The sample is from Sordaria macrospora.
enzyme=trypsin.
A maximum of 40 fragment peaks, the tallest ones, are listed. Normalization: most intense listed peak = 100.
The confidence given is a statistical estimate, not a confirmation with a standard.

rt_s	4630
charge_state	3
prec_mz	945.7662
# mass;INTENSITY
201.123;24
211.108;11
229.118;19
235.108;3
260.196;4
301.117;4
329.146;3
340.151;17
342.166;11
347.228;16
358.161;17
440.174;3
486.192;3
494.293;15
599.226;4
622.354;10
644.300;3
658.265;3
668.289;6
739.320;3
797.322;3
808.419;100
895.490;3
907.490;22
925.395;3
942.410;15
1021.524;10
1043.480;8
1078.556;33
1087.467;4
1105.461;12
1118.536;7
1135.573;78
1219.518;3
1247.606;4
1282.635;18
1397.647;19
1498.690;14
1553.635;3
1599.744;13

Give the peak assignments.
[(201.123, "a2"), (211.108, "b2-H2O"), (229.118, "b2"), (235.108, "int(FS)"), (260.196, "y2"), (329.146, "int(VND)"), (340.151, "b3-H2O"), (347.228, "y3"), (358.161, "b3"), (494.293, "y4"), (622.354, "y5"), (668.289, "b6-H2O"), (739.320, "b7-H2O"), (797.322, "b8-NH3"), (808.419, "y7"), (907.490, "y8"), (925.395, "b9-NH3"), (942.410, "b9"), (1021.524, "y9"), (1078.556, "y10"), (1087.467, "b10-H2O"), (1105.461, "b10"), (1118.536, "y11-NH3"), (1135.573, "y11"), (1282.635, "y12"), (1397.647, "y13"), (1498.690, "y14"), (1553.635, "b14"), (1599.744, "y15")]

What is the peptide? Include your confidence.
EVEVNDAGQYMTTDFGGNVGEQFSLK
How sure: 99%

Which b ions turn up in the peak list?
b2, b3, b9, b10 and b14.

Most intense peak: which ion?
The ion at m/z 808.419 is y7, corresponding to the last 7 residues (GEQFSLK), charge 1+.

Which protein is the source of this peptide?
Catalase (SMACR_06468, A0A8S8ZN54), residues 45 to 70.

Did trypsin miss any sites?
No site was missed.